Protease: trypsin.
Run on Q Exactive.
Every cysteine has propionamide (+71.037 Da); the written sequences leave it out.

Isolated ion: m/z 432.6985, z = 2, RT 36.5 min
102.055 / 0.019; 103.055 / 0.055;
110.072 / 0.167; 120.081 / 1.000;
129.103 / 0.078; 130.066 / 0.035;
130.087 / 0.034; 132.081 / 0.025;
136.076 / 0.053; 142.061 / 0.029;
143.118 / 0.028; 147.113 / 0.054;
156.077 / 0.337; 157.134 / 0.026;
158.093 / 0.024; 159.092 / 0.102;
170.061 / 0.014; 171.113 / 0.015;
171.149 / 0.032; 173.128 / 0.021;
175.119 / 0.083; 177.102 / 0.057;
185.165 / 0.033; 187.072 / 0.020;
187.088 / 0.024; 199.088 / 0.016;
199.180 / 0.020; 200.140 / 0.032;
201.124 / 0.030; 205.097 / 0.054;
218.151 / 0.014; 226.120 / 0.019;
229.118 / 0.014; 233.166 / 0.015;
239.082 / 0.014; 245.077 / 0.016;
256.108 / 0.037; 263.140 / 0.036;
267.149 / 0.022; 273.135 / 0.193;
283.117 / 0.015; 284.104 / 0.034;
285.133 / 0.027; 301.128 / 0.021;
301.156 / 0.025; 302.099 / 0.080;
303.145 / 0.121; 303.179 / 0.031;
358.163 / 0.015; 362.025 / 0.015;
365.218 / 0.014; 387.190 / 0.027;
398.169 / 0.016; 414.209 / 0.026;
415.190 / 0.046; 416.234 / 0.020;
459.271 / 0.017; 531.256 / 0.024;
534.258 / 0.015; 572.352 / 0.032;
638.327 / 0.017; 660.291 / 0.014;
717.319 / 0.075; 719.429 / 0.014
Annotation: y1 156.077; y2 303.145; y4 531.256; y6 717.319; b2 205.097; y2-H2O 285.133; b2-H2O 187.088; a2 177.102; internal-GE 187.072; internal-DL-CO 201.124; internal-DL 229.118; internal-ED 245.077; internal-GED 302.099; internal-EDL 358.163; imm(E) 102.055; imm(H) 110.072; imm(F) 120.081
What it could be:
  FGEDLFH (99%)
PTMs: none | Formula: C41H53N9O12 | Theoretical neutral mass: 863.3814 Da | Error: +1.2 ppm | Share of listed intensity explained: 57% | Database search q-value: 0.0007 | Peptide ends: one end was not made by the enzyme